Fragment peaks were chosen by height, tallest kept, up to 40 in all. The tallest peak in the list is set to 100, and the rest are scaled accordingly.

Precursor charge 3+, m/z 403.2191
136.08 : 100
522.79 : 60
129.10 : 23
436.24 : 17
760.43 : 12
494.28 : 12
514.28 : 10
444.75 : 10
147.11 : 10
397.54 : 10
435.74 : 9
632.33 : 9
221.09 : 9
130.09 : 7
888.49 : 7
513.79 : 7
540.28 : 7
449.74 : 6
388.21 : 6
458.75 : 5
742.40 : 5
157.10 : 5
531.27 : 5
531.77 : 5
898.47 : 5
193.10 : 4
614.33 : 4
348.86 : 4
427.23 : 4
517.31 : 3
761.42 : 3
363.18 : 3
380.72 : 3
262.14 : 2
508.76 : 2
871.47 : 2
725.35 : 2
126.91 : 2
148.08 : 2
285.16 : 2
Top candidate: YGVQKDRVDK [secure, 99%]
Modified residues: none
Elemental formula: C52H86N16O17
Precursor mass error: -0.2 ppm
Explained intensity: 86%
Bonds covered: 8 of 9
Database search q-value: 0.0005
Protein: Src substrate protein p85 (CTTN1, A0A2B4SRY8)
Assignments: 129.10 = y1-H2O, 130.09 = y1-NH3, 136.08 = imm. Y, 147.11 = y1, 157.10 = internal GV, 193.10 = a2, 221.09 = b2, 262.14 = y2, 285.16 = internal GVQ, 348.86 = y9+++, 380.72 = y6++, 397.54 = p-NH3+++, 435.74 = y7-H2O++, 436.24 = y7-NH3++, 444.75 = y7++, 494.28 = y8++, 513.79 = y9-H2O++, 514.28 = y9-NH3++, 517.31 = y4, 522.79 = y9++, 531.27 = b9++, 614.33 = y5-H2O, 632.33 = y5, 760.43 = y6, 871.47 = y7-NH3, 888.49 = y7

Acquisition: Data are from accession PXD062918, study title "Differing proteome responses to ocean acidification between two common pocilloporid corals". The sample was sourced from Stylophora pistillata. Experimental condition: material: whole body tissue; treatment: seawater pCO2 ~940 ppm; time: 62 days; medium: seawater at 28 C; method: Q Exactive HF, label-free. Digest: trypsin. Dissociation method: HCD.